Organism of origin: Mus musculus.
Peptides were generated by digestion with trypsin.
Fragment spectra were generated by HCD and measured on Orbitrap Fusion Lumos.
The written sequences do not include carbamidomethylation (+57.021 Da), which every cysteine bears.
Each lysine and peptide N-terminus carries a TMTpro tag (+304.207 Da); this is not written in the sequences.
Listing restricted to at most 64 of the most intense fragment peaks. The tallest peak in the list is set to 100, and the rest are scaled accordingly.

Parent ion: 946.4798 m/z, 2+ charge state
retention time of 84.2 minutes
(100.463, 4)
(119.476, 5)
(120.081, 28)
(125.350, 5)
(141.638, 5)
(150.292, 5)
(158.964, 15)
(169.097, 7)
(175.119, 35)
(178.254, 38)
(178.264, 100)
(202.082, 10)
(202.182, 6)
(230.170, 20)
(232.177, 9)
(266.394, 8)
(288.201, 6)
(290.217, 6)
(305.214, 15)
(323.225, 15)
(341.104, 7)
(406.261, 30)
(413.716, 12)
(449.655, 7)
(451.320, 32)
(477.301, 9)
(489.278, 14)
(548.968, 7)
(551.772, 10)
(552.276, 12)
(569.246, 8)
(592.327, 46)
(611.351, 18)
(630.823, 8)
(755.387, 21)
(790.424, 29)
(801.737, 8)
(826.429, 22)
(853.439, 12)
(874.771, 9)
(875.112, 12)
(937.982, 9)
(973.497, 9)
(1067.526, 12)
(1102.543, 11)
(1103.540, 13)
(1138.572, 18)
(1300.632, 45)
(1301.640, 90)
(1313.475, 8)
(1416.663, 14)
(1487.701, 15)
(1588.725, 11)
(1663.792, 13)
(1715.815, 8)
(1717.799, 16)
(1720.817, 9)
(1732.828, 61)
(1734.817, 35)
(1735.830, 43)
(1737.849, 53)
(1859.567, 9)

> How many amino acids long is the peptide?
The peptide is 14 residues long.

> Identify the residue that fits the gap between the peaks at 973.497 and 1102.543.
A residue mass of 129.043, that of glutamate (E), matches the observed gap of 129.046.

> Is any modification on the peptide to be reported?
Modifications to report: none.

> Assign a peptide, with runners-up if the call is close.
TADYAFEMAVSNIR, probability 0.99

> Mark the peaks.
592.327 -> b3 | 1300.632 -> y11 | 175.119 -> y1 | 406.261 -> b1 | 790.424 -> y7 | 120.081 -> imm(F) | 826.429 -> b5 | 755.387 -> b4 | 305.214 -> tag ion | 489.278 -> y4 | 1103.540 -> b7 iso1 | 1102.543 -> b7 | 973.497 -> b6 | 937.982 -> parent-NH3(2+) | 477.301 -> b2 | 288.201 -> y2

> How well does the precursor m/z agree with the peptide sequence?
A theoretical m/z of 946.4808 puts the error at -1.1 ppm.